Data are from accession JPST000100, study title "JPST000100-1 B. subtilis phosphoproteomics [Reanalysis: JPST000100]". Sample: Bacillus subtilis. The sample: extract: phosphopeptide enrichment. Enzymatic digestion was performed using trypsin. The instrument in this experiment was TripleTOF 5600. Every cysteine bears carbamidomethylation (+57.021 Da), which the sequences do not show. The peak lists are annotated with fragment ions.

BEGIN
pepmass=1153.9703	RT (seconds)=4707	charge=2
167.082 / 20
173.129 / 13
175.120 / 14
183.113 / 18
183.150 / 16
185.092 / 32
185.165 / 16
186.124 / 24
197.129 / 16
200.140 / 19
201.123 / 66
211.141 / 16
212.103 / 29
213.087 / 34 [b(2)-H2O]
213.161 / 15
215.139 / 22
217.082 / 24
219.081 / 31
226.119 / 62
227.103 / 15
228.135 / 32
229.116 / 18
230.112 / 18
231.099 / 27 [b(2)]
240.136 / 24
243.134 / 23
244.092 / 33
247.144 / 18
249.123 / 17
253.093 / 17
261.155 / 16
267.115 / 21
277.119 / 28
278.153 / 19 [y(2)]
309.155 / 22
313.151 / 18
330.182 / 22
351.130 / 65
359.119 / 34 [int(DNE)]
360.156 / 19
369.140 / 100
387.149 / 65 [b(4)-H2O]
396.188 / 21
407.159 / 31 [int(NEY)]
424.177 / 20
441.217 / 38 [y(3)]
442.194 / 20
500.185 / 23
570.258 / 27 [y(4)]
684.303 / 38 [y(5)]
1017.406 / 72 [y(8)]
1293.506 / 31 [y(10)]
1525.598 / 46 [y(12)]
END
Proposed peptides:
1. ETSSMFVTMFESMDNEYMK | very likely
Modifications: none; Elemental formula: C98H147N21O35S4; Theoretical neutral mass: 2305.9251 Da; Matched intensity: 30%; Bond coverage: 8 of 18; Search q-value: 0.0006; Source protein: Phosphoenolpyruvate-protein phosphotransferase (ptsI, P08838); Location: 106-124; Precursor neutral mass: 2305.926 Da; Residues the ladder does not order: E1-T2, S3-V7, T8-M9, F10-E11, S12-D14, M18-K19